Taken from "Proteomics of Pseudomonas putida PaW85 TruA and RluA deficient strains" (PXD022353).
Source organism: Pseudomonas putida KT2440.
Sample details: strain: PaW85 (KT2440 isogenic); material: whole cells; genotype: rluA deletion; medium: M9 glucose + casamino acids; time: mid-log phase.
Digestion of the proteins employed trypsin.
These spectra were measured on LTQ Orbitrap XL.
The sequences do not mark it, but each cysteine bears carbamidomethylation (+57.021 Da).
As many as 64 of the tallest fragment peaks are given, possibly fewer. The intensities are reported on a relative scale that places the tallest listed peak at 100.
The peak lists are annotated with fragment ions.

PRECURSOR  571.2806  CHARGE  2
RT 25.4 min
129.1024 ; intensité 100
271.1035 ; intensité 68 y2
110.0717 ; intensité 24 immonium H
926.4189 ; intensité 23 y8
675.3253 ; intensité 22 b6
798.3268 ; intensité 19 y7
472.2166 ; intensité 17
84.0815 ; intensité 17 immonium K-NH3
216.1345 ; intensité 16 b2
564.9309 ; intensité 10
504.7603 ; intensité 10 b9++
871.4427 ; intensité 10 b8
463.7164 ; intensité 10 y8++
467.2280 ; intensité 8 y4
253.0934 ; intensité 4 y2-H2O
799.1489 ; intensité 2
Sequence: SKKSEDPVHD - 0.90
Mods: none | Chemical formula: C47H76N14O19 | Calculated monoisotopic mass: 1140.5411 Da | Precursor mass error: +4.8 ppm | From protein: Lipoprotein signal peptidase (lspA, Q88Q91) | Residues: 162-171 | Observed mass: 1140.547 Da